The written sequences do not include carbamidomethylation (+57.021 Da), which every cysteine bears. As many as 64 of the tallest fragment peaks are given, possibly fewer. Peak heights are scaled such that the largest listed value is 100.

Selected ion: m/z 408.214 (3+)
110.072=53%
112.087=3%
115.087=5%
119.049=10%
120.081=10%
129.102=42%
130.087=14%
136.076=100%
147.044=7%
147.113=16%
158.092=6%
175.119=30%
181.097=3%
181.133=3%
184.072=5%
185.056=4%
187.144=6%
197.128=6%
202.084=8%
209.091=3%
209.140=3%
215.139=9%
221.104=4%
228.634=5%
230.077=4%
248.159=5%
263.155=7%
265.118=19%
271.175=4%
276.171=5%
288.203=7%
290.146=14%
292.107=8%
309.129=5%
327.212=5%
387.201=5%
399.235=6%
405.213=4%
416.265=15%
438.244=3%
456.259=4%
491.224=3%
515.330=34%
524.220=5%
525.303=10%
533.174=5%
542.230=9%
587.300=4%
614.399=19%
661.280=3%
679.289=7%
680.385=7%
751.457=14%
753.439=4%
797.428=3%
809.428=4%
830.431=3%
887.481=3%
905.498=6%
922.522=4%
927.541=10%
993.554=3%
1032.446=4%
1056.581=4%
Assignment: NDAGNHVVQIR
Probability correct: 99%
Runners-up: none
Bonds covered: 8 of 10
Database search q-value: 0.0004
Neutral mass: 1221.620 Da
Interpreted peaks:
110.072=53% [immonium H]
112.087=3% [immonium R-NH3]
115.087=5% [unknown]
119.049=10% [unknown]
120.081=10% [unknown]
129.102=42% [unknown]
130.087=14% [unknown]
136.076=100% [unknown]
147.044=7% [unknown]
147.113=16% [unknown]
158.092=6% [y1-NH3]
175.119=30% [y1]
181.097=3% [unknown]
181.133=3% [unknown]
184.072=5% [unknown]
185.056=4% [unknown]
187.144=6% [unknown]
197.128=6% [unknown]
202.084=8% [a2]
209.091=3% [unknown]
209.140=3% [unknown]
215.139=9% [unknown]
221.104=4% [unknown]
228.634=5% [unknown]
230.077=4% [b2]
248.159=5% [unknown]
263.155=7% [unknown]
265.118=19% [unknown]
271.175=4% [y2-NH3]
276.171=5% [unknown]
288.203=7% [y2]
290.146=14% [unknown]
292.107=8% [unknown]
309.129=5% [GNH internal]
327.212=5% [unknown]
387.201=5% [unknown]
399.235=6% [y3-NH3]
405.213=4% [unknown]
416.265=15% [y3]
438.244=3% [unknown]
456.259=4% [unknown]
491.224=3% [unknown]
515.330=34% [y4]
524.220=5% [unknown]
525.303=10% [unknown]
533.174=5% [unknown]
542.230=9% [unknown]
587.300=4% [unknown]
614.399=19% [y5]
661.280=3% [unknown]
679.289=7% [unknown]
680.385=7% [unknown]
751.457=14% [y6]
753.439=4% [unknown]
797.428=3% [unknown]
809.428=4% [unknown]
830.431=3% [unknown]
887.481=3% [unknown]
905.498=6% [y8-NH3]
922.522=4% [y8]
927.541=10% [unknown]
993.554=3% [y9]
1032.446=4% [unknown]
1056.581=4% [unknown]

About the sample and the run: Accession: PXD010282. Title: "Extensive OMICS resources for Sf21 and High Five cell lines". Species in the dataset: Spodoptera frugiperda and Trichoplusia ni. Experimental condition: strain: Sf21; material: cells; extract: tryptic peptides, high pH reversed-phase prefractionated; method: MaxQuant Andromeda peak list, HCD FTMS. For digestion, trypsin was used. Where isotope peaks gave a fragment's charge, it was converted to its singly charged m/z.